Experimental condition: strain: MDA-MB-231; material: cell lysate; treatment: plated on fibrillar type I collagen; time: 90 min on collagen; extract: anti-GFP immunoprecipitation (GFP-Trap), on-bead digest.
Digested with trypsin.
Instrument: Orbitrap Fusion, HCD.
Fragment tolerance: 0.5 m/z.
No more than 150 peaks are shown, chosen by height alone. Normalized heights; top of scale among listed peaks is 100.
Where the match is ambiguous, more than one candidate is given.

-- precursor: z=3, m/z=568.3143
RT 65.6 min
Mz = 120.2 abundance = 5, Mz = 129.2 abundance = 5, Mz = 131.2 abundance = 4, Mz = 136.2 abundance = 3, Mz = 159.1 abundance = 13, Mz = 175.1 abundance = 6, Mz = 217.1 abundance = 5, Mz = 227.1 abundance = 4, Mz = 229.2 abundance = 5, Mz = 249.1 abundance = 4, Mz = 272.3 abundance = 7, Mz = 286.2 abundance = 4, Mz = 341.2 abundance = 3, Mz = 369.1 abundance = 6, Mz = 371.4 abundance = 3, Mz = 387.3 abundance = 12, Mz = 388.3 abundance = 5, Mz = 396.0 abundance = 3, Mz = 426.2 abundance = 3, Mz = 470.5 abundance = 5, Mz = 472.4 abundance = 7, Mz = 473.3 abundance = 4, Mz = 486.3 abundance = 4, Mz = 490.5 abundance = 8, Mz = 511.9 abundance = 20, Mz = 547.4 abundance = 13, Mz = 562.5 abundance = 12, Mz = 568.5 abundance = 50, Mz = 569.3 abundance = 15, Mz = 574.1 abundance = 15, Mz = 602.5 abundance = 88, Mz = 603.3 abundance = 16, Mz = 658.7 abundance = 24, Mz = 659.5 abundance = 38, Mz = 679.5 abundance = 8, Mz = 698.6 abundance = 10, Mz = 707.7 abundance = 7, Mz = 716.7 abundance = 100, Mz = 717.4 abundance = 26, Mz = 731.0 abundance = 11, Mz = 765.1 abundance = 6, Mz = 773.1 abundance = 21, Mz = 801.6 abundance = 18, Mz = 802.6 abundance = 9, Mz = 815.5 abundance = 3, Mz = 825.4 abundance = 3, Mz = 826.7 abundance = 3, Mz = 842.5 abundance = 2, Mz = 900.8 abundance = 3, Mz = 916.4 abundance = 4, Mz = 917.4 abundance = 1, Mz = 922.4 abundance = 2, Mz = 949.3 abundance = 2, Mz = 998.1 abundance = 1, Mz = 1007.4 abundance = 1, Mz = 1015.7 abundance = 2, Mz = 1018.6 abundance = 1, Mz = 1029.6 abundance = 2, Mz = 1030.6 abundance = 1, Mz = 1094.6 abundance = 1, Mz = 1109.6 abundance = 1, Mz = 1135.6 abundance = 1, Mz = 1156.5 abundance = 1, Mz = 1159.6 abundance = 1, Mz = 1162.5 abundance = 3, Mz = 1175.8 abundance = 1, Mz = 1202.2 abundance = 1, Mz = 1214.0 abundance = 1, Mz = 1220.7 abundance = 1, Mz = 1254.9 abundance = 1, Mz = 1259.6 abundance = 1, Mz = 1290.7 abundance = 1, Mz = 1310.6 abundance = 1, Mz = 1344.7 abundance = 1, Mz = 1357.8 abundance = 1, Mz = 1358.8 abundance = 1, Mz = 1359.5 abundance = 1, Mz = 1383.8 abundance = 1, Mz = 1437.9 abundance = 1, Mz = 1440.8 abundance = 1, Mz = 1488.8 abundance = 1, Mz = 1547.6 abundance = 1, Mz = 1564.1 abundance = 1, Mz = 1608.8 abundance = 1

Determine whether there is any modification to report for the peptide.
No reportable modification.

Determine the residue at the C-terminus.
Residue: arginine (R).

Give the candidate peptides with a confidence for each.
TGIDLGTTGRLQLMAR
Conf.: 99%
Other contenders: none close

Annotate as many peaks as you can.
716.7 = y13 2+; 602.5 = y11 2+; 658.7 = y12 2+ or b7; 773.1 = y14 2+; 801.6 = y15 2+; 574.1 = y10 2+; 159.1 = b2; 562.5 = precursor-H2O 3+; 387.3 = b4; 490.5 = y4; 707.7 = y13-H2O 2+; 272.3 = b3; 765.1 = b15 2+; 175.1 = y1; 369.1 = b4-H2O; 229.2 = y2-NH3; 131.2 = a2; 371.4 = b8-H2O 2+

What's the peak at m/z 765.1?
m/z 765.1 is b15 2+: the first 15 residues (TGIDLGTTGRLQLMA), charge 2+.

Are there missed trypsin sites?
Number missed: 1, directly after R10.

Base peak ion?
The ion y13 2+ gives the peak at m/z 716.7; it corresponds to the last 13 residues (DLGTTGRLQLMAR), charge 2+.